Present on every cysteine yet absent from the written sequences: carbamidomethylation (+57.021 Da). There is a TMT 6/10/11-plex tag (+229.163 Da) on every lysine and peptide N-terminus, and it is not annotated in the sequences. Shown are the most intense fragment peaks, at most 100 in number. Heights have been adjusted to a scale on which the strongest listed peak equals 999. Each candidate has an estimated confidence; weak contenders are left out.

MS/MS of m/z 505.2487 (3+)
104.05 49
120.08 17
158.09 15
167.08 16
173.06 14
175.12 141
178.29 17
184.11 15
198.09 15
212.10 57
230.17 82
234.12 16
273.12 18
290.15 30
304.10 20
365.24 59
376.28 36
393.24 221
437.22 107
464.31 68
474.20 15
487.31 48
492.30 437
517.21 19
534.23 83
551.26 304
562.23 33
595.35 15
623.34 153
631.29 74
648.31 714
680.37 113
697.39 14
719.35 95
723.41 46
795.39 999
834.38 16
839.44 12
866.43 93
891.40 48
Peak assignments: 175.12 y1 +R, 290.15 y2 +D, 437.22 y3 +F, 551.26 y4 +N, 648.31 y5 +P, 719.35 y6 +A, 834.38 y7 +D, 891.40 y8 +G, 393.24 b1 +Y, 492.30 b2 +V, 623.34 b3 +M, 680.37 b4 +G, 795.39 b5 +D, 866.43 b6 +A, 158.09 y1-NH3, 273.12 y2-NH3, 534.23 y4-NH3, 631.29 y5-NH3, 365.24 a1, 464.31 a2, 595.35 a3, 173.06 int GD, 184.11 int PN-CO, 212.10 int PN, 304.10 int MGD, 474.20 int PNFD, 104.05 immonium M, 120.08 immonium F, 230.17 whole tag
Interpretation: YVMGDAPNFDR [99%]
Elemental formula: C64[13C]4H101N16[15N]O20S
Theoretical neutral mass: 1512.7234 Da
Share of listed intensity explained: 94%
Backbone bonds with an ion: 10 of 10
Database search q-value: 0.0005
Taxon: Mus musculus
Precursor neutral mass: 1512.724 Da

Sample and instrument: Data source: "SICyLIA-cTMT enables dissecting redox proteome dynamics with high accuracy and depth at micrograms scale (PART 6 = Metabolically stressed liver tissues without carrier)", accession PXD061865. The sample was prepared from Mus musculus. Experimental condition: strain: C57BL/6J background; material: liver; tmt channels: wild type and ob/ob mouse livers. The protease here was trypsin. The instrument used was Orbitrap Fusion Lumos. Where isotope peaks gave a fragment's charge, it was converted to its singly charged m/z.